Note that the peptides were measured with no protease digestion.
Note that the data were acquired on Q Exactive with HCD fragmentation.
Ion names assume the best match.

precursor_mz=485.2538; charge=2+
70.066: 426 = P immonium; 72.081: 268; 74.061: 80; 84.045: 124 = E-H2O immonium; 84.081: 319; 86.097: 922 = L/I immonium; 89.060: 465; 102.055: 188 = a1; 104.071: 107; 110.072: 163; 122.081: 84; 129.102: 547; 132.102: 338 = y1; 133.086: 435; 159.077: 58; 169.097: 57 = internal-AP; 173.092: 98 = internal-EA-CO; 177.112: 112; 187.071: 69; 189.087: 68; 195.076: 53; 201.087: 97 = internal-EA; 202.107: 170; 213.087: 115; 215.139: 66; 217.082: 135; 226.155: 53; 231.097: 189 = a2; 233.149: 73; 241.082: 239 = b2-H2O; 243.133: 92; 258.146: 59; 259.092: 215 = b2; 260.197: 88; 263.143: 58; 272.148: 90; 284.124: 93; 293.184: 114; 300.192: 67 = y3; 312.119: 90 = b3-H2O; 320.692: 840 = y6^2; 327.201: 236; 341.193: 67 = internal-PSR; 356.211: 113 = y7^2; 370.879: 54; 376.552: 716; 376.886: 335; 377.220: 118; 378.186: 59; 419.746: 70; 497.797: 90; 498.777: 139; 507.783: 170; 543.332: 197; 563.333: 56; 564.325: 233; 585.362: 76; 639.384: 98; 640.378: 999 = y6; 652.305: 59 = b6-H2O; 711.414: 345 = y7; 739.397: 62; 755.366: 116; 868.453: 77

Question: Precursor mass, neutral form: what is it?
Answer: 968.493 Da, from (m/z − 1.00728) × 2.

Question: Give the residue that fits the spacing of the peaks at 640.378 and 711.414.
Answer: The spacing comes out at 71.036. That corresponds to alanine (A), residue mass 71.037.

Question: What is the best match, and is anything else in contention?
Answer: EEAPSRPAL [99%]

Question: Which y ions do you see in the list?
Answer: y1, y3, y6 and y7.

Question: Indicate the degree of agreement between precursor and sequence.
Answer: Referenced to the computed m/z of 485.2536, the error is +0.3 ppm.